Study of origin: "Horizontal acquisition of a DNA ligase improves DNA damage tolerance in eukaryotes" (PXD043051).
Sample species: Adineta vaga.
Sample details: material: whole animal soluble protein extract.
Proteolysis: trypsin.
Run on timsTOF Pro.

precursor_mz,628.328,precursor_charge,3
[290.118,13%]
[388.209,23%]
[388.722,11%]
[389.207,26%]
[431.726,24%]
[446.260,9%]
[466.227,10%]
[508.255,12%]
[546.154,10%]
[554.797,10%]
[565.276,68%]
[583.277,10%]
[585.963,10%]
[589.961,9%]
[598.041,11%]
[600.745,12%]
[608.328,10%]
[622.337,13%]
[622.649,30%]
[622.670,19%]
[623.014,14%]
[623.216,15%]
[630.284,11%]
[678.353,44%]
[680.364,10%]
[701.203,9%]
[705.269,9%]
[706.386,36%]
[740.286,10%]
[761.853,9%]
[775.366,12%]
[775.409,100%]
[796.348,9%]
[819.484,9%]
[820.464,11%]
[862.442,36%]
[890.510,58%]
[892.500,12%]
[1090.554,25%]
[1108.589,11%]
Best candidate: DQLHIVLAMSPIGDAFR
Conf.: fairly high
Alternatives: none
Formula: C84H135N23O24S
Monoisotopic mass: 1881.9771 Da
Bonds covered: 9 of 16
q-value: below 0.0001
Labelled peaks:
- 508.255: y4
- 565.276: y5 +G
- 678.353: y6 +I
- 775.409: y7 +P
- 388.209: y7++
- 862.442: y8 +S
- 431.726: y8++
- 820.464: y15++
- 706.386: b6
- 819.484: b7 +L
- 890.510: b8 +A
- 1108.589: b10 +MS
- 554.797: b10++
- 1090.554: b10-H2O
- 622.337: parent-H2O+++
- 622.649: parent-NH3+++
- 290.118: internal-AMS
- 622.670: parent-H2O+++ 13C